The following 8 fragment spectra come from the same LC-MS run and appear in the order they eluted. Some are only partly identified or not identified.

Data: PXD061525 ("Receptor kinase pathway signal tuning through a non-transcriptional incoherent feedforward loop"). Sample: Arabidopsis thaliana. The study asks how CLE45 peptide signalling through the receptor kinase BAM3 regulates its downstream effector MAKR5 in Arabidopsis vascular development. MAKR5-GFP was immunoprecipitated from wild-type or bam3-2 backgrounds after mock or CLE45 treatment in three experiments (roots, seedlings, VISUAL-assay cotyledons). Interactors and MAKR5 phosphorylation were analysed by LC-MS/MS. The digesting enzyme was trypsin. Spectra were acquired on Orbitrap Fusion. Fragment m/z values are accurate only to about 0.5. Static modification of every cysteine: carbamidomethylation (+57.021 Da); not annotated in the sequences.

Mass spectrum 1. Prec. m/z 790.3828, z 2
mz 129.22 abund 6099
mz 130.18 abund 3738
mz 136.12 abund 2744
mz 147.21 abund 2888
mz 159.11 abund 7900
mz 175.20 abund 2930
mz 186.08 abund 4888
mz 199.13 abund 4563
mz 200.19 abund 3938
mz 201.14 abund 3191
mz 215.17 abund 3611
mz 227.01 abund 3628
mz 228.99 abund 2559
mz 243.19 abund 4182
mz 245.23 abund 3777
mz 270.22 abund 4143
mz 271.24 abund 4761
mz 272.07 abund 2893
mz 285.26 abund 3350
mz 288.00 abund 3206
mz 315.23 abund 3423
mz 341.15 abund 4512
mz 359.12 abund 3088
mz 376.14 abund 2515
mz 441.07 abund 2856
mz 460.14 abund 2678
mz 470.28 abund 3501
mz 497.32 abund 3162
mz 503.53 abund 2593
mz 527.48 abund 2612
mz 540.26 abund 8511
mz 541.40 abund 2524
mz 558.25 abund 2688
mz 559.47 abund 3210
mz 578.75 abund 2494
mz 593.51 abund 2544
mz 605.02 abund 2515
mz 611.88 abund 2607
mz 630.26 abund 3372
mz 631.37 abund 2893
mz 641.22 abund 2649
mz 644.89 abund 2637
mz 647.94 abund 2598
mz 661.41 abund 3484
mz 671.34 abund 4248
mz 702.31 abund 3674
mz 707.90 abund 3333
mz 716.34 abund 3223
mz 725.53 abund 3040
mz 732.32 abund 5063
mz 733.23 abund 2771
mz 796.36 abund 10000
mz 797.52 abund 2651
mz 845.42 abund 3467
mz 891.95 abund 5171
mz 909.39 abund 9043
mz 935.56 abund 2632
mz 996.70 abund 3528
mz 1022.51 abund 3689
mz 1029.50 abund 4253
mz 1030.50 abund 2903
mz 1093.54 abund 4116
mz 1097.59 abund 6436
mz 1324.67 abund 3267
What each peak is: y(1) at 147.21, b(2)-H2O at 270.22, b(2) at 288.00, b(3)-H2O at 341.15, b(3) at 359.12, y(4) at 540.26, y(4) isotope at 541.40, b(5) at 558.25, b(6) at 671.34, y(7) at 796.36, y(7) isotope at 797.52, y(8) at 909.39, y(9) at 1022.51, y(10) at 1093.54
Proposed peptides:
#1 WTAQALLANADMM(+15.99)K | 0.50
#2 WTAQALLANADM(+15.99)MK | 0.45
The doubt is over which residue is modified.

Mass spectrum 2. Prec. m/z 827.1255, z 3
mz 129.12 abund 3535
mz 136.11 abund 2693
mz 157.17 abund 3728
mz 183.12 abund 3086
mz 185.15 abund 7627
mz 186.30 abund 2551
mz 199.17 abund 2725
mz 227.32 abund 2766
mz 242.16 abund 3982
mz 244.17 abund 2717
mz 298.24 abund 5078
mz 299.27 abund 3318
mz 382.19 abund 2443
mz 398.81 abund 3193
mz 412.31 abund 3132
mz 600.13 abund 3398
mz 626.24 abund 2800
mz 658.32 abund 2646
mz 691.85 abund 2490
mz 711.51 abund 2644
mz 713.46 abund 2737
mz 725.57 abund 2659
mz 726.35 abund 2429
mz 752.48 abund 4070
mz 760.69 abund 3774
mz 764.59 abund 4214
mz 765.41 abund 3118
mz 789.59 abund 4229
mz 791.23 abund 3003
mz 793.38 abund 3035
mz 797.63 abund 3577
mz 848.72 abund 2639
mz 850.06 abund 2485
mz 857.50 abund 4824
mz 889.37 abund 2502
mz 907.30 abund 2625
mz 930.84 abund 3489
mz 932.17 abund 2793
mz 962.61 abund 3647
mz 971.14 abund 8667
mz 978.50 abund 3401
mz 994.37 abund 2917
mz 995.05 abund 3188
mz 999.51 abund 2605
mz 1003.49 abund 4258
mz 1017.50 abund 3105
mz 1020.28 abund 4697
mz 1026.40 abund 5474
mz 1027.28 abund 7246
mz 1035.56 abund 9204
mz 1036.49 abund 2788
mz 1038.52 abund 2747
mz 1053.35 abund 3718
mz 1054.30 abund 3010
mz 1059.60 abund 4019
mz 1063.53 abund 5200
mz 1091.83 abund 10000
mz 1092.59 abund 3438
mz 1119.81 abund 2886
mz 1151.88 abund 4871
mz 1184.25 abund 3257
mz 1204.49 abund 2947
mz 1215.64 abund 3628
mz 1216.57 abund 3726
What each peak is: a(2) or y(1)-H2O at 157.17, b(2) at 185.15, b(3) at 298.24, y(6) at 713.46, y(13)^2+ at 764.59, y(21)^3+ at 789.59, y(14)^2+ at 793.38, y(15)-H2O^2+ at 848.72, y(15)^2+ at 857.50, y(16)^2+ at 907.30, y(17)^2+ at 971.14, y(19)^2+ at 1091.83, y(10) at 1215.64
Proposed peptides:
#1 IALLQQVEGPKSPEEM(+15.99)LAILQR | 0.90
PTMs: oxidation on M16 | Error: +1.2 ppm | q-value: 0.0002

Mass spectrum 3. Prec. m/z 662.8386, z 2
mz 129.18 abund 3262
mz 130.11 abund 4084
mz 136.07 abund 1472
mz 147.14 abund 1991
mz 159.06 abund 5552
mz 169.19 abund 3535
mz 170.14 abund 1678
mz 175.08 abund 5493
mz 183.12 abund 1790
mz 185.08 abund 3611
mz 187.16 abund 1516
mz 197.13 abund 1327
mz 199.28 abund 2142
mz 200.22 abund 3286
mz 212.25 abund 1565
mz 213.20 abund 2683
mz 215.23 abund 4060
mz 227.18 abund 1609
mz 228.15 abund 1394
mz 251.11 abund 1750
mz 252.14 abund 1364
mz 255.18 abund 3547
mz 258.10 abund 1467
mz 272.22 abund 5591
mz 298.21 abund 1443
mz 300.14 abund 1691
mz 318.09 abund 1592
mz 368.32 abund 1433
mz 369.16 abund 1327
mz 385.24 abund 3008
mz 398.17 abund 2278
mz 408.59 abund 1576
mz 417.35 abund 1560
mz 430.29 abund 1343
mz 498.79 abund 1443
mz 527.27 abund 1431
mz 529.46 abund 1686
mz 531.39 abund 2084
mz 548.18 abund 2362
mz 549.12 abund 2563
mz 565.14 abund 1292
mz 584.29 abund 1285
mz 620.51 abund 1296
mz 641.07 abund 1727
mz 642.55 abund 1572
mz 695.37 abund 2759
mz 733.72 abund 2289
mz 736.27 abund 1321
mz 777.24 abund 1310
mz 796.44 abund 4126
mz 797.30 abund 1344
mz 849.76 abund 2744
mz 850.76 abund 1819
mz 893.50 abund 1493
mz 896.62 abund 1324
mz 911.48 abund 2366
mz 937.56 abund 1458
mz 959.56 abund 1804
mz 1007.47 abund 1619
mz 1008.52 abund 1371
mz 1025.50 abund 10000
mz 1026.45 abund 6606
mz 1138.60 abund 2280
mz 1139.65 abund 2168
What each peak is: Imm-Y at 136.07, y(1) at 175.08, a(2) at 272.22, b(2) at 300.14, y(3) at 385.24, y(4) at 548.18, y(5) at 695.37, b(6) at 777.24, y(6) at 796.44, y(6) isotope at 797.30, y(7) at 911.48, y(8)-H2O at 1007.47, y(8) at 1025.50, y(8) isotope at 1026.45, y(9) at 1138.60
Proposed peptides:
#1 WLNDTFYPIR | 0.99
PTMs: none | Error: +1.1 ppm | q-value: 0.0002

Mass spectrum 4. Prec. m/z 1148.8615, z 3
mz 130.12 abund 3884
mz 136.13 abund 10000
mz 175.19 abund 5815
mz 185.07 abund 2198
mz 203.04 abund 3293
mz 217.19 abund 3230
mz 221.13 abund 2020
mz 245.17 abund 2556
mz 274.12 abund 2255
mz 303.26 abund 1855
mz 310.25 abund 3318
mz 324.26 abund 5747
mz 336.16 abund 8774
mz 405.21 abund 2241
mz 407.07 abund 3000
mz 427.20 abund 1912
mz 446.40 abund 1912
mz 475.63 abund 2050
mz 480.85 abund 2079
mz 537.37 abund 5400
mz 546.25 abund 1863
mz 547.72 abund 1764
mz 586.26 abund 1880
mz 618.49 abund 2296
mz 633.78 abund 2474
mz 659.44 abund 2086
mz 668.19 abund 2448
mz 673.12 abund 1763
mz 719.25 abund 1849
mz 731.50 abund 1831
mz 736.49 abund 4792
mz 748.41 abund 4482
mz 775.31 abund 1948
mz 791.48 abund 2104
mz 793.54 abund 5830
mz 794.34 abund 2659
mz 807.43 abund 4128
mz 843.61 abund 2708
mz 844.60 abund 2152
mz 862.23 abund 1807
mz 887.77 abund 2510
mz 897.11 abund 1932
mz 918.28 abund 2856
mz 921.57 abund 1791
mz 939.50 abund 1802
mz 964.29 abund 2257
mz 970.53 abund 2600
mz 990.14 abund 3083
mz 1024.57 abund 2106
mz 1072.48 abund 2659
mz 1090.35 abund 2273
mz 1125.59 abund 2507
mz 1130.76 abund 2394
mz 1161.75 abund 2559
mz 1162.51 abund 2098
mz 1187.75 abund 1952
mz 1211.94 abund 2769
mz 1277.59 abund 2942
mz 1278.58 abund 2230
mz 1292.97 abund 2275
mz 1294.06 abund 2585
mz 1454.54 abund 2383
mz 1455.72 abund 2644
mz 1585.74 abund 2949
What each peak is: y(1)-NH3 at 130.12, Imm-Y at 136.13, a(2) at 175.19, b(2)-H2O at 185.07, b(2) at 203.04, y(2) at 310.25, b(4)-H2O at 405.21, b(7) at 748.41, y(14)^2+ at 793.54, y(23)^3+ at 862.23, y(16)^2+ at 887.77, b(17)-H2O^2+ at 921.57, b(9) at 1024.57, y(9) at 1072.48, y(21)^2+ at 1161.75, y(23)^2+ at 1292.97, y(26)^2+ at 1454.54, y(14) at 1585.74
Proposed peptides:
#1 TTYGDPLIYVTENGFSTPGDEDFEKATADYK | 0.90
PTMs: none | Error: +1.7 ppm | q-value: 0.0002

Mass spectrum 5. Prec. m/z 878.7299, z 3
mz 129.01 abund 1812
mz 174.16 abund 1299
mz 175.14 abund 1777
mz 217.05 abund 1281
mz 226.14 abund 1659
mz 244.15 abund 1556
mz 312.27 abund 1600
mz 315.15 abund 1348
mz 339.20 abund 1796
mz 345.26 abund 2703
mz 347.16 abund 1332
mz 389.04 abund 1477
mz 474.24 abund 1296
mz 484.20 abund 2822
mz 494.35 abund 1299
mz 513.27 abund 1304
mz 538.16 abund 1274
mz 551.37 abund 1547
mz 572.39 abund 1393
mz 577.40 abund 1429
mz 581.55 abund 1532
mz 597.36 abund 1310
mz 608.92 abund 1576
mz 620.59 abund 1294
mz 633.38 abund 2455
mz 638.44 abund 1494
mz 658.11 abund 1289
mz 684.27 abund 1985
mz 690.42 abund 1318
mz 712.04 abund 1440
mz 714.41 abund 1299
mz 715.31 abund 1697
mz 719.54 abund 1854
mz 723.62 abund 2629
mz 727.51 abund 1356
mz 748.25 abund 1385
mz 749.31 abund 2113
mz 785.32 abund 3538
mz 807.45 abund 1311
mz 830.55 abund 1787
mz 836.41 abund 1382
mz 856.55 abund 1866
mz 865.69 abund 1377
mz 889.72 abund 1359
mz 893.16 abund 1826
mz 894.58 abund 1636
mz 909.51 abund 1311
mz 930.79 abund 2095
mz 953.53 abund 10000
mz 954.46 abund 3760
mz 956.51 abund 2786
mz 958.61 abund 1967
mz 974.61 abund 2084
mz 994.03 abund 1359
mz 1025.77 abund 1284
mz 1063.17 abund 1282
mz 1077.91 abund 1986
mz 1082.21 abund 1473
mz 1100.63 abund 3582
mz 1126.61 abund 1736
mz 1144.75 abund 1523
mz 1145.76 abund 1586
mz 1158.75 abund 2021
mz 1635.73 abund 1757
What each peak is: b(2) at 129.01, y(3)^2+ at 174.16, y(1) at 175.14, b(3)-H2O at 226.14, b(3) at 244.15, b(4) at 345.26, y(3) at 347.16, y(4) at 484.20, y(5) at 597.36, y(6) at 684.27, y(7) at 785.32, y(21)^3+ at 836.41, y(8) at 856.55, y(9) at 953.53, y(9) isotope at 954.46, y(16)-H2O^2+ at 958.61, y(10) at 1100.63, b(20)^2+ at 1144.75, y(19)^2+ at 1145.76
Proposed peptides:
#1 GADTLENWLCMNEFPATSIHGDR | 0.99
PTMs: only the fixed ones | Error: +1.5 ppm | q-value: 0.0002

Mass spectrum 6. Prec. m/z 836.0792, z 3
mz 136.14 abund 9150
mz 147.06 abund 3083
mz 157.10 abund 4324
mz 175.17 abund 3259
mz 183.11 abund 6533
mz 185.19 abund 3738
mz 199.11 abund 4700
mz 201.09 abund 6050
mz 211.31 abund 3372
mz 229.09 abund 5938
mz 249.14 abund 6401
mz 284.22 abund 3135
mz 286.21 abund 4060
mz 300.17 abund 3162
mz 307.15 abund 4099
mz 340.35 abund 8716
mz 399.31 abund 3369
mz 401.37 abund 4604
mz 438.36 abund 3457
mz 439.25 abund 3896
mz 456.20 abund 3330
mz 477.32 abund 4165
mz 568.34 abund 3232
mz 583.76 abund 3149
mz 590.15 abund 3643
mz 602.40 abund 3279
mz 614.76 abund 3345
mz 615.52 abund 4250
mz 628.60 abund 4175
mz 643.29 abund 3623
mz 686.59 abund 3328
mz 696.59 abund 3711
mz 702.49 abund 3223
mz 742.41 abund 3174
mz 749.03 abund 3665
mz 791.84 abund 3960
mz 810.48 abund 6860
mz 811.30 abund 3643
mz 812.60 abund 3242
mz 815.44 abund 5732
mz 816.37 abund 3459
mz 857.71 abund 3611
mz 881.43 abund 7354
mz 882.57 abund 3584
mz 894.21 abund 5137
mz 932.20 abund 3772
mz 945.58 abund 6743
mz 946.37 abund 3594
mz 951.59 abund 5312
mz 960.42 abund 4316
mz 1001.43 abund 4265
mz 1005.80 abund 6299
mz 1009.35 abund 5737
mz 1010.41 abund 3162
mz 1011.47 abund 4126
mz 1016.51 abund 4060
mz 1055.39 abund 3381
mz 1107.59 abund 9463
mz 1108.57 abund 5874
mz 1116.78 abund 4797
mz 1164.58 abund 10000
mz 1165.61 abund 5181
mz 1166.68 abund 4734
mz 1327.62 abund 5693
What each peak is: Imm-Y at 136.14, y(1) at 147.06, a(2) at 157.10, b(2) at 185.19, y(2) at 307.15, y(4) at 477.32, b(15)^2+ at 749.03, y(7) at 810.48, y(7) isotope at 811.30, y(8) at 881.43, y(8) isotope at 882.57, b(10) at 951.59, y(10) at 1107.59, y(10) isotope at 1108.57, y(11) at 1164.58, y(11) isotope at 1165.61, y(12) at 1327.62
Proposed peptides:
#1 ALGDDIGVPIEVYGPEATMTGICK | 0.90
PTMs: only the fixed ones | Error: +1.1 ppm | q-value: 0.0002 | Source protein: ATP-citrate synthase alpha chain protein 1 (ACLA-1, Q9SGY2) | Residues: 390-413 | Organism: Arabidopsis thaliana

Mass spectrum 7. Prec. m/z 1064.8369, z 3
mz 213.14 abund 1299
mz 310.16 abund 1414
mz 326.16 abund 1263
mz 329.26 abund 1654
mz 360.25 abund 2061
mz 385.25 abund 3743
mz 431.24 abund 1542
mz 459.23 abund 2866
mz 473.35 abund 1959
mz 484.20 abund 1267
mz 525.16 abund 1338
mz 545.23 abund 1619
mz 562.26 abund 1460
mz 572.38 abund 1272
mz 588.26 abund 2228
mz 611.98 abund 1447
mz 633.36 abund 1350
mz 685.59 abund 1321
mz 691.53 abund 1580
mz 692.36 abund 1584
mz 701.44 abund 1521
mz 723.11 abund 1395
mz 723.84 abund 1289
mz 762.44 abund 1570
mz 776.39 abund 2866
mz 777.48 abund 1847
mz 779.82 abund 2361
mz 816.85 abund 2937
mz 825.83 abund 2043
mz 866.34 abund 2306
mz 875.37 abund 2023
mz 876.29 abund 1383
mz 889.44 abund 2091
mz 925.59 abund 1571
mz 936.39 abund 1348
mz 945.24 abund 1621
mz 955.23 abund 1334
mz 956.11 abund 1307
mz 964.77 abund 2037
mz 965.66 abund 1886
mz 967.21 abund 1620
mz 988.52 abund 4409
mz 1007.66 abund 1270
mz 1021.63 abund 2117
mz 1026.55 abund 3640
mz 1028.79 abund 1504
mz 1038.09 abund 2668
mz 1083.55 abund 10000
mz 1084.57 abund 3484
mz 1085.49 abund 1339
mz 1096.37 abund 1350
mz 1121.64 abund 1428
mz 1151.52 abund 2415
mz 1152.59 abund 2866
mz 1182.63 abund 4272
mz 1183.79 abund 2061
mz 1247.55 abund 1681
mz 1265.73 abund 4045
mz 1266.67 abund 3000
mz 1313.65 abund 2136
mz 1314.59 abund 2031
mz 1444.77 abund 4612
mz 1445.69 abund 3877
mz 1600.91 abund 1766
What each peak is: b(3) at 326.16, y(3)-H2O at 329.26, y(4)-NH3 at 459.23, b(4) at 473.35, b(5) at 572.38, b(11)^2+ at 633.36, y(6) at 691.53, b(6) at 701.44, y(13)^2+ at 723.11, y(7) at 762.44, b(8) at 889.44, y(8) at 925.59, y(18)^2+ at 964.77, b(9) at 988.52, y(19)^2+ at 1021.63, y(9) at 1026.55, y(10) at 1083.55, y(10) isotope at 1084.57, b(10) at 1151.52, y(21)^2+ at 1152.59, y(11) at 1182.63, y(11) isotope at 1183.79, b(11)-H2O at 1247.55, b(11) at 1265.73, b(11) isotope at 1266.67, y(12) at 1313.65, y(12) isotope at 1314.59, y(13) at 1444.77, y(13) isotope at 1445.69, y(15) at 1600.91
Proposed peptides:
#1 IPDFVEGMVYNPTEGVMMVGTYASKEEAK | 0.99
PTMs: none | Error: +0.7 ppm | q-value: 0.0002 | Source protein: Delta(24)-sterol reductase (DIM, Q39085) | Residues: 268-296 | Organism: Arabidopsis thaliana

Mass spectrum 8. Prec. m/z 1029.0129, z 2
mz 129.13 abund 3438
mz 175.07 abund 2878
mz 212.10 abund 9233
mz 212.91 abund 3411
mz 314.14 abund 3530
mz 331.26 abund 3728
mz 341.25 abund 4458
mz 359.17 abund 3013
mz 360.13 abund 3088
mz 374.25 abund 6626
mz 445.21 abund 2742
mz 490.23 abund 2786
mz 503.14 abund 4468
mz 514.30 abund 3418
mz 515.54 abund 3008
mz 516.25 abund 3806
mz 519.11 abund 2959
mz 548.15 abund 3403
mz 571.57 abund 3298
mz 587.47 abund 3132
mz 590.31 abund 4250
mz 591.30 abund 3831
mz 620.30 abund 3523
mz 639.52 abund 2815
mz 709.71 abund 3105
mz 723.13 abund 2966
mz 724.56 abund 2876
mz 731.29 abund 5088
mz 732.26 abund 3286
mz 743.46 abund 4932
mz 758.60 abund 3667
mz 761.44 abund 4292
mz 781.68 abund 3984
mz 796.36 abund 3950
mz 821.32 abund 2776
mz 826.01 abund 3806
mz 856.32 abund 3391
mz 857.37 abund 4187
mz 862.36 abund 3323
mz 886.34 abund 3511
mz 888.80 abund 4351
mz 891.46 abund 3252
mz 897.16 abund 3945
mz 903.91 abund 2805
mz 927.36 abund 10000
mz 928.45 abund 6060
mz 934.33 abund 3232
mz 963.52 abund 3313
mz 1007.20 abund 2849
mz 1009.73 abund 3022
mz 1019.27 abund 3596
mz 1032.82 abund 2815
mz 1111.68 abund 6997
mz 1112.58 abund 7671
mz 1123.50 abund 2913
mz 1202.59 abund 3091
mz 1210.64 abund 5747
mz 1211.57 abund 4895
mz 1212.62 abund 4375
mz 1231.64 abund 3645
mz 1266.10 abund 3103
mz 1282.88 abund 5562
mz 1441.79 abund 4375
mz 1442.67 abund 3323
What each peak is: y(1)-H2O at 129.13, y(4) at 514.30, y(6) at 743.46, y(7) at 856.32, y(8) at 927.36, y(8) isotope at 928.45, y(10) at 1111.68, y(11) at 1210.64, y(11) isotope at 1211.57, y(13) at 1441.79, y(13) isotope at 1442.67
Proposed peptides:
#1 SGIPNFCAVALALNDFGYK | 0.90
PTMs: only the fixed ones | Error: +1.2 ppm | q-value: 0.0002